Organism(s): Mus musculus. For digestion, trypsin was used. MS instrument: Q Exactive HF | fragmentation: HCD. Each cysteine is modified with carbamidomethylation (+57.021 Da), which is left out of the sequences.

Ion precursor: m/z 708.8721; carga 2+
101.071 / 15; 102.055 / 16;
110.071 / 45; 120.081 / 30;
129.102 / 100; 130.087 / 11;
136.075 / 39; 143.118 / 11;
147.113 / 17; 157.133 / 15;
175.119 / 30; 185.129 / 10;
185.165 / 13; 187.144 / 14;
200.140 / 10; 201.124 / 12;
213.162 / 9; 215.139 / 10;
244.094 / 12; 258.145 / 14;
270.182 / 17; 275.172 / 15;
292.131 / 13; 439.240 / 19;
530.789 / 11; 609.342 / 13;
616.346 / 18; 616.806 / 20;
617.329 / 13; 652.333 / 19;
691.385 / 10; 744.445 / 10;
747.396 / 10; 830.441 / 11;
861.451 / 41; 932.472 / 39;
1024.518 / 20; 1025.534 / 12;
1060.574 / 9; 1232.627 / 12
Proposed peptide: LAGDKANSWWLR
Posterior probability: 0.99
Close rivals: none in contention
Modifications: none
Chemical formula: C65H97N19O17
Calculated monoisotopic mass: 1415.7310 Da
Mass error: -0.9 ppm
Source protein: Bifunctional purine biosynthesis protein ATIC (Atic, Q9CWJ9)
Position in protein: 457-468
Precursor neutral mass: 1415.730 Da
Residues the ladder does not order: G3-D4, S8-L11
Explained peaks: 175.119: y1 +R; 747.396: y5; 861.451: y6 +N; 932.472: y7 +A; 1060.574: y8 +K; 530.789: y8 2+; 1232.627: y10 +GD; 616.806: y10 2+; 652.333: y11 2+ +A; 185.129: b2 +LA; 157.133: a2; 244.094: internal-AGD